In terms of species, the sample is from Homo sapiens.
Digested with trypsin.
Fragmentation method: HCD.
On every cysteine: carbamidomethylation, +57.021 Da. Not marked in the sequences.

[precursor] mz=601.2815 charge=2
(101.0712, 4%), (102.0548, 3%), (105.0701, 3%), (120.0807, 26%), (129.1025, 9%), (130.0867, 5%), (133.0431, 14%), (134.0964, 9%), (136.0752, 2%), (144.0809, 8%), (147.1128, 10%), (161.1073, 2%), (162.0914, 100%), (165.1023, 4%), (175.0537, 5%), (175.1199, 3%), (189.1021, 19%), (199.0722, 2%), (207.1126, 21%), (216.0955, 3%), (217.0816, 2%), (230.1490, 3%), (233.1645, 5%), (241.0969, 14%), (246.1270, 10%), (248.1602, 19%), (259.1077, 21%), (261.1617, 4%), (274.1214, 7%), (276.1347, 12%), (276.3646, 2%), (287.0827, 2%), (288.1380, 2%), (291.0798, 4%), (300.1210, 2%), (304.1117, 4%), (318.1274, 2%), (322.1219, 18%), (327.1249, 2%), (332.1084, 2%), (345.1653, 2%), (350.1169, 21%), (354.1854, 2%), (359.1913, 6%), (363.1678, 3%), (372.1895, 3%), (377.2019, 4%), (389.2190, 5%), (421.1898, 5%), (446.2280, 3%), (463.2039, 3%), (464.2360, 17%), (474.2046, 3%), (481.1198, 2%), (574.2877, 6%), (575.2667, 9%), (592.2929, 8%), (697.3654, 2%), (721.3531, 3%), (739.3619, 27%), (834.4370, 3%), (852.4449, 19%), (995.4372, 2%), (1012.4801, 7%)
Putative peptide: (ac)-FCLFQSETK (99%)
PTMs: acetylation on the N-terminus
Chemical formula: C54H80N12O17S
Calculated monoisotopic mass: 1200.5485 Da
Error: -0.1 ppm
Bond coverage: 8 of 8
From protein: Lactotransferrin (LTF, P02788)
Location: 650-658
Organism: Homo sapiens
Peak labels: imm(Q) at 101.07, imm(E) at 102.05, imm(F) at 120.08, y1-H2O at 129.10, y1-NH3 at 130.09, imm(C(cam)) at 133.04, y1 at 147.11, a1 at 162.09, int SE-H2O at 199.07, int SE at 217.08, y2-H2O at 230.15, int LF-CO at 233.16, int CL-CO at 246.13, y2 at 248.16, int LF at 261.16, int CL at 274.12, int FQ at 276.13, y5-NH3^2 at 288.14, int SET-H2O at 300.12, int SET at 318.13, a2 at 322.12, b2-H2O at 332.11, b2 at 350.12, y3-H2O at 359.19, int FQS at 363.17, y3 at 377.20, int LFQ at 389.22, int CLF at 421.19, y4-H2O at 446.23, b3 at 463.20, y4 at 464.24, y5-H2O at 574.29, y5-NH3 at 575.27, y5 at 592.29, y6-H2O at 721.35, y6 at 739.36, y7-H2O at 834.44, y7 at 852.44, y8 at 1012.48